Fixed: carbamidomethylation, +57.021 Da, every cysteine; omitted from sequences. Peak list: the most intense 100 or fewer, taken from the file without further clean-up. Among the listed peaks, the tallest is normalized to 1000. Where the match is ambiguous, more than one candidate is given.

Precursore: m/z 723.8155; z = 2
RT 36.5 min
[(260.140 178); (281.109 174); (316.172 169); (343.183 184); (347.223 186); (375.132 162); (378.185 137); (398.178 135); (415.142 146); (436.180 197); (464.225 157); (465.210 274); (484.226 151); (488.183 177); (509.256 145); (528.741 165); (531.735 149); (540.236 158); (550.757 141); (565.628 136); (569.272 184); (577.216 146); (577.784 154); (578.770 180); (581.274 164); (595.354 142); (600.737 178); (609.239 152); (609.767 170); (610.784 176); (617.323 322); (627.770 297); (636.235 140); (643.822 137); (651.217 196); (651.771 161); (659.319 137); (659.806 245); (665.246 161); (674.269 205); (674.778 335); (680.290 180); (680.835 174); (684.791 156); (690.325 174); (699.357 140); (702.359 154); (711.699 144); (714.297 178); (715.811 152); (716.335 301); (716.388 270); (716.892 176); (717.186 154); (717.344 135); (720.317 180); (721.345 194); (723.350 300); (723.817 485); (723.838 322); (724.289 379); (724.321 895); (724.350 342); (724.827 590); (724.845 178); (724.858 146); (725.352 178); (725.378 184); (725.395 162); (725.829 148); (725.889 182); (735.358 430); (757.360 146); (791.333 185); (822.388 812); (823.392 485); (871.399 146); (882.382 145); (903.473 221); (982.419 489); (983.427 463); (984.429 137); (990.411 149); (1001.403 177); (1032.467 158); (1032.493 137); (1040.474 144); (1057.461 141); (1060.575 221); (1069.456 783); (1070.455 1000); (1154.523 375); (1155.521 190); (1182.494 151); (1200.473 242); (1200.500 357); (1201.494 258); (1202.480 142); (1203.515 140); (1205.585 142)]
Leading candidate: VFMSCSSDWTVK
Match probability: 0.99
Competing matches: nothing close
Molecular formula: C63H95N15O20S2
Theoretical neutral mass: 1445.6319 Da
Mass error: -10.7 ppm
Share of listed intensity explained: 29%
Bonds covered: 7 of 11
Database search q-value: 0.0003
Measured neutral mass: 1445.616 Da
Explained peaks:
ion	m/z
y3	347.223
y6	735.358
y7	822.388
y8	982.419
y9	1069.456
y10	1200.500
y10++	600.737
y11++	674.269
b3	378.185
b4	465.210
y10-H2O	1182.494
precursor++	723.817
y7 iso1	823.392
y8 iso1	983.427
y8 iso2	984.429
y9 iso1	1070.455
y10 iso1	1201.494

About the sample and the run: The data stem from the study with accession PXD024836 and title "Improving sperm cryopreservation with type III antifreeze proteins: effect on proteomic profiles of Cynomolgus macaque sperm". Sample conditions: organism: Macaca fascicularis; material: sperm. Digested with trypsin. Measurements were performed with timsTOF Pro as the instrument.